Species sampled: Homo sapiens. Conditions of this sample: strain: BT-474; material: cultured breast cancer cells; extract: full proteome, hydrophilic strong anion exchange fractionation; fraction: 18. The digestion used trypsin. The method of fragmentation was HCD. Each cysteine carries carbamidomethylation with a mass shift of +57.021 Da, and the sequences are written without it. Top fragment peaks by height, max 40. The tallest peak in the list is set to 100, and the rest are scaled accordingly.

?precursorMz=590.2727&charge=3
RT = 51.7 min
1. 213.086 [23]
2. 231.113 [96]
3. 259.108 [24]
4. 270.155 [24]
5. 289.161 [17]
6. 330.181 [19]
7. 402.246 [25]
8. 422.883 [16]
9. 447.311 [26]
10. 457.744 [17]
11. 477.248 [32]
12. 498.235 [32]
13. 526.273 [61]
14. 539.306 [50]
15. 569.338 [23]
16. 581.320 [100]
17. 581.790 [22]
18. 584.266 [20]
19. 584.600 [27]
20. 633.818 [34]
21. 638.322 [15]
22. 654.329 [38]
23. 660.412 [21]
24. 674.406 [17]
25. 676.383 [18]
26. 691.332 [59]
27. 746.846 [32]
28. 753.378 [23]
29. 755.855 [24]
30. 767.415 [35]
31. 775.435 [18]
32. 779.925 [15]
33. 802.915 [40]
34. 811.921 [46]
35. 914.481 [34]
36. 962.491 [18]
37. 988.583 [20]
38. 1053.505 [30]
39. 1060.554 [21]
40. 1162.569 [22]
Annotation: 231.113 (a2), 259.108 (b2), 270.155 (y4++), 289.161 (y2), 402.246 (y3), 457.744 (y7++), 526.273 (y8++), 539.306 (y4), 581.790 (y9-NH3++), 584.266 (parent-H2O+++), 584.600 (parent-NH3+++), 633.818 (y10++), 654.329 (y5), 691.332 (y11++), 746.846 (y12-H2O++), 755.855 (y12++), 767.415 (y6), 914.481 (y7), 1162.569 (y9-NH3)
Suggested sequence: [Gln->pyro-Glu]-QFEDSQHFIDHLNR
Assignment confidence: confident
Chemical formula: C78H109N23O25 | Share of listed intensity explained: 54% | From protein: Zinc finger protein 654 (ZNF654, Q8IZM8) | Protein positions: 795-808 | Precursor neutral mass: 1767.796 Da | Residues whose order the peaks leave open: Q1-F2, S5-Q6, N13-R14